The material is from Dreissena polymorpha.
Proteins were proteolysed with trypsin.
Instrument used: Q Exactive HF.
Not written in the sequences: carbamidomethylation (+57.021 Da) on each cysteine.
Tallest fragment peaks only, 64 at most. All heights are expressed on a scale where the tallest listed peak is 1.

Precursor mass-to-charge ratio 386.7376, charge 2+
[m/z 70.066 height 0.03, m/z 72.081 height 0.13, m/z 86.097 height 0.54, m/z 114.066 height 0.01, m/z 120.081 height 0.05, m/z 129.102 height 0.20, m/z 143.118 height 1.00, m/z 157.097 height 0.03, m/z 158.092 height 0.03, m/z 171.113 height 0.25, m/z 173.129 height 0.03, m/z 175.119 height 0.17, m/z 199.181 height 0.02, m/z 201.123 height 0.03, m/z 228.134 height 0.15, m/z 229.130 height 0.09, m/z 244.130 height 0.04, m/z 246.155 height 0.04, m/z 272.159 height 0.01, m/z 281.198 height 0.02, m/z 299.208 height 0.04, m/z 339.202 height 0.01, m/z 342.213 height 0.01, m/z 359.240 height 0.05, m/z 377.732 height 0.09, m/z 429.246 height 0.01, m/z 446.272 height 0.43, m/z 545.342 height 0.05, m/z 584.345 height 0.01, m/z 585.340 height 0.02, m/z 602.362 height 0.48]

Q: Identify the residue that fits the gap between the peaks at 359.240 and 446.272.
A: For a gap of 87.032, the match is serine (S), with residue mass 87.032.

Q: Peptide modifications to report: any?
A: Nope.

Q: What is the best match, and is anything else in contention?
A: {"GLGVSIAR": "almost certain, 99%"}

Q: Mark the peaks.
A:
72.08 imm. V
86.10 imm. L/I
129.10 int GV-CO
143.12 a(2)
157.10 int GV
158.09 y(1)-NH3
171.11 b(2)
173.13 int SI-CO
175.12 y(1)
201.12 int SI
228.13 b(3)
229.13 y(2)-NH3
244.13 int GVS
246.16 y(2)
272.16 int SIA
342.21 y(3)-NH3
359.24 y(3)
377.73 parent-H2O++
429.25 y(4)-NH3
446.27 y(4)
545.34 y(5)
584.35 y(6)-H2O
585.34 y(6)-NH3
602.36 y(6)